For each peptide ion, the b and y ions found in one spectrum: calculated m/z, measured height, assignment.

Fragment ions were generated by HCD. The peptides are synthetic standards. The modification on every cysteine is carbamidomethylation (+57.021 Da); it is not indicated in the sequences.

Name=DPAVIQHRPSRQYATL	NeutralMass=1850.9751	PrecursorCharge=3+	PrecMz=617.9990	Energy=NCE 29
mass/charge | Abundance | Ion
---: | ---: | ---:
735.4022 | 100 | y12 2+
820.4550 | 75 | y14 2+
784.9364 | 69 | y13 2+
284.1241 | 37 | b3
678.8602 | 29 | y11 2+
213.0870 | 17 | b2
614.8309 | 14 | y10 2+
383.1925 | 12 | b4
935.4945 | 5 | y8
132.1019 | 4 | y1
546.3015 | 4 | y9 2+
233.1496 | 3 | y2
496.2766 | 3 | b5
860.9475 | 3 | b15 2+
868.9814 | 3 | y15 2+
459.2512 | 2 | b8 2+
810.4237 | 1 | b14 2+

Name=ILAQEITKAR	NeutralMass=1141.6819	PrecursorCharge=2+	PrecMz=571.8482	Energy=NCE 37
mass/charge | Abundance | Ion
---: | ---: | ---:
916.5211 | 100 | y8
717.4254 | 57 | y6
227.1754 | 41 | b2
588.3828 | 37 | y5
845.4839 | 36 | y7
475.2987 | 27 | y4
175.1190 | 25 | y1
458.7642 | 18 | y8 2+
1029.6051 | 14 | y9
515.3062 | 11 | y9 2+
374.2510 | 7 | y3
423.2456 | 7 | y7 2+
246.1561 | 6 | y2
298.2125 | 5 | b3
359.2163 | 2 | y6 2+
555.3137 | 2 | b5

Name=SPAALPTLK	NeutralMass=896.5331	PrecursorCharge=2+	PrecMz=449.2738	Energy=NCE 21
mass/charge | Abundance | Ion
---: | ---: | ---:
405.7578 | 100 | y8 2+
713.4556 | 73 | y7
642.4185 | 40 | y6
185.0921 | 36 | b2
458.2973 | 29 | y4
571.3813 | 29 | y5
256.1292 | 25 | b3
327.1663 | 18 | b4
357.2314 | 6 | y7 2+
147.1128 | 4 | y1
260.1969 | 2 | y2
751.4349 | 2 | b8
810.5084 | 2 | y8
638.3508 | 1 | b7

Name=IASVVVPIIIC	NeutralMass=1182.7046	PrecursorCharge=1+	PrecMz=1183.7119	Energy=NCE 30
mass/charge | Abundance | Ion
---: | ---: | ---:
615.3535 | 100 | y5
470.2973 | 53 | b5
292.1326 | 19 | y2
371.2289 | 19 | b4
569.3657 | 18 | b6
179.0485 | 16 | y1
405.2166 | 15 | y3
714.4219 | 11 | y6
272.1605 | 9 | b3

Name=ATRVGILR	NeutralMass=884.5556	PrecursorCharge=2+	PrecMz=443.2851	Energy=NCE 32
mass/charge | Abundance | Ion
---: | ---: | ---:
175.1190 | 100 | y1
458.3085 | 62 | y4
557.3770 | 62 | y5
598.3671 | 54 | b6
711.4512 | 37 | b7
329.1932 | 19 | b3
173.0921 | 17 | b2
485.2831 | 12 | b5
357.2427 | 10 | y6 2+
288.2030 | 8 | y2
407.7665 | 6 | y7 2+
401.2871 | 4 | y3
428.2616 | 2 | b4
299.6872 | 1 | b6 2+

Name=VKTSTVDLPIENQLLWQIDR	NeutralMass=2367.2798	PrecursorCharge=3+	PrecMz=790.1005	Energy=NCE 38
mass/charge | Abundance | Ion
---: | ---: | ---:
717.3679 | 100 | y5
830.4519 | 91 | y6
175.1190 | 51 | y1
943.5359 | 46 | y7
531.2885 | 41 | y4
844.4775 | 29 | b8
403.2299 | 18 | y3
290.1459 | 17 | y2
731.3934 | 17 | b7
1185.6375 | 14 | y9
228.1707 | 11 | b2
471.2687 | 11 | b9 2+
1314.6801 | 11 | y10
826.4669 | 10 | b15 2+
1071.5946 | 10 | y8
616.3665 | 8 | b6
713.3828 | 7 | b13 2+
517.2980 | 5 | b5
1183.6569 | 5 | b11
329.2183 | 4 | b3
649.3535 | 3 | b12 2+
941.5302 | 3 | b9
366.2003 | 1 | b7 2+
926.5018 | 1 | y15 2+
1524.8169 | 1 | y12

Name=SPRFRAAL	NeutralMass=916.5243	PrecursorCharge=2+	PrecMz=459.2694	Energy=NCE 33
mass/charge | Abundance | Ion
---: | ---: | ---:
577.3456 | 100 | y5
322.6850 | 88 | b5 2+
132.1019 | 83 | y1
415.7534 | 48 | y7 2+
393.7221 | 47 | b7 2+
203.1390 | 45 | y2
358.2036 | 22 | b6 2+
185.0921 | 19 | b2
341.1932 | 19 | b3
430.2773 | 17 | y4
488.2616 | 7 | b4
733.4468 | 3 | y6
274.1761 | 2 | y3